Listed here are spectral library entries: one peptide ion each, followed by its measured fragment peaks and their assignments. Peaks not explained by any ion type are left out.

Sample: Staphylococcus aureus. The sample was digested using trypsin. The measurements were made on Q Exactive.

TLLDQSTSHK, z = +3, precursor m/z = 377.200
* 187.144 <60> a2
* 201.123 <5> int. LD-CO
* 215.139 <9> b2
* 225.098 <4> int. SH
* 229.118 <4> int. LD
* 244.092 <4> int. DQ
* 266.161 <4> y2-H2O
* 284.171 <10> y2
* 328.222 <3> b3
* 335.169 <3> y6-H2O++
* 357.177 <4> int. LDQ
* 371.203 <10> y3
* 401.687 <11> y7++
* 443.248 <4> b4
* 449.223 <4> y8-H2O++
* 454.241 <3> y4-H2O
* 472.251 <20> y4
* 514.774 <4> y9++
* 541.273 <10> y5-H2O
* 559.282 <49> y5
* 669.332 <12> y6-H2O
* 670.313 <41> y6-NH3
* 687.341 <38> y6
* 784.357 <17> y7-H2O
* 802.368 <100> y7
* 915.451 <29> y8
Confidence: secure, 99%